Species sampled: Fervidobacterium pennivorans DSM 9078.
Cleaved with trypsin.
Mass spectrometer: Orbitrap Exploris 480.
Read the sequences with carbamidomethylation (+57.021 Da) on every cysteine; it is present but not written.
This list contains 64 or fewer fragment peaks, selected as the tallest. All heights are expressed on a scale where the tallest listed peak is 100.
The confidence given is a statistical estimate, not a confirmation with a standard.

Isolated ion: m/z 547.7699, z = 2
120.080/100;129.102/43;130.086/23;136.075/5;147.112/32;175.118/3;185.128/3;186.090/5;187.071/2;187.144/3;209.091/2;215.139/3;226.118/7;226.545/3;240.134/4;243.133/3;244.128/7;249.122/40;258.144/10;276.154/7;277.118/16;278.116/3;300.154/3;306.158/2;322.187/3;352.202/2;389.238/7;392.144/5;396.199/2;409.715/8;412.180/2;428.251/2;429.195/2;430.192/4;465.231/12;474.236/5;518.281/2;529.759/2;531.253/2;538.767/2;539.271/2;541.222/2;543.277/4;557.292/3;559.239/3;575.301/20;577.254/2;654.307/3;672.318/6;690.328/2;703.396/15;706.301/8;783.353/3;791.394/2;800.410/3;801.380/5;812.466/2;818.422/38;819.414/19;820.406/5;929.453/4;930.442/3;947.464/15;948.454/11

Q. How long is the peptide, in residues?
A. The peptide is 9 residues long.

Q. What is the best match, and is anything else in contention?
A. FEDKGELEK
Match probability: 0.99

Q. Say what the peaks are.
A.
120.080 → imm(F)
129.102 → y1-H2O
249.122 → a2
818.422 → y7
147.112 → y1
130.086 → y1-NH3
575.301 → y5
277.118 → b2
947.464 → y8
703.396 → y6
465.231 → y8-H2O++
258.144 → y2-H2O
706.301 → b6
409.715 → y7++
276.154 → y2
389.238 → y3
244.128 → int. DK
474.236 → y8++
801.380 → b7-H2O
392.144 → b3
929.453 → y8-H2O
430.192 → int. EDKG
800.410 → y7-H2O
930.442 → y8-NH3
557.292 → y5-H2O
300.154 → int. GEL
243.133 → int. EL
215.139 → int. EL-CO
352.202 → y6++
539.271 → precursor-H2O++ isotope
518.281 → y4
429.195 → int. GELE
538.767 → precursor-H2O++
187.071 → int. GE
428.251 → int. KGEL
577.254 → b5